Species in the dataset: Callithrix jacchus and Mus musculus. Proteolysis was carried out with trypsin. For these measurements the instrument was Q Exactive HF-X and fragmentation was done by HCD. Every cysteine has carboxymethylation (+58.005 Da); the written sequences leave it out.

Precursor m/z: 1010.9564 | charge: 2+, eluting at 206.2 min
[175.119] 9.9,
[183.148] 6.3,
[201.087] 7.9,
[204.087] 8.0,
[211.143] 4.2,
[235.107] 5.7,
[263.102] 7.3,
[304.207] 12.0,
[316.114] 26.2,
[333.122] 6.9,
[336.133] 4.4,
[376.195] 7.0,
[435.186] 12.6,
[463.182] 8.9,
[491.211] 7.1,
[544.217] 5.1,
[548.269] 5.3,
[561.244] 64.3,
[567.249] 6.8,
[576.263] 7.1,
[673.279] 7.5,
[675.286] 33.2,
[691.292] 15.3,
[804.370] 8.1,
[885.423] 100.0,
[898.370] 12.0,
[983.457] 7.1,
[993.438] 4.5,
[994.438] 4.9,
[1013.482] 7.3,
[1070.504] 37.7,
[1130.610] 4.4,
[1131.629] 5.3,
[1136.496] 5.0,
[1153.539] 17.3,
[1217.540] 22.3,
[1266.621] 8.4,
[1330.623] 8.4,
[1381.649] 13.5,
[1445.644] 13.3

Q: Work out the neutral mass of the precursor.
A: First m/z − 1.00728, then × 2: 2019.898 Da.

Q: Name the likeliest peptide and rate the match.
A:
- AEDFLDIM[Oxidation]GQPINPQCR - 0.99

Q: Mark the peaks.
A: {"175.119": "y1", "183.148": "int(PI-CO)", "201.087": "b2", "211.143": "int(PI)", "235.107": "int(DF-CO)", "263.102": "int(DF)", "316.114": "b3", "333.122": "int(M[Oxidation]GQ)", "336.133": "y2", "435.186": "a4", "463.182": "b4", "491.211": "int(DFLD)", "544.217": "y4-NH3", "548.269": "a5", "561.244": "y4", "576.263": "b5", "673.279": "b6-H2O", "675.286": "y5", "691.292": "b6", "804.370": "b7", "885.423": "y7", "1013.482": "y8", "1070.504": "y9", "1136.496": "b10", "1153.539": "y10-CH4SO", "1217.540": "y10", "1266.621": "y11-CH4SO", "1330.623": "y11", "1381.649": "y12-CH4SO", "1445.644": "y12"}

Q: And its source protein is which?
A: V-type proton ATPase subunit B, brain isoform (Atp6v1b2, P62814, Mus musculus), residues 147 to 163; number of other genes with the same peptide: 1.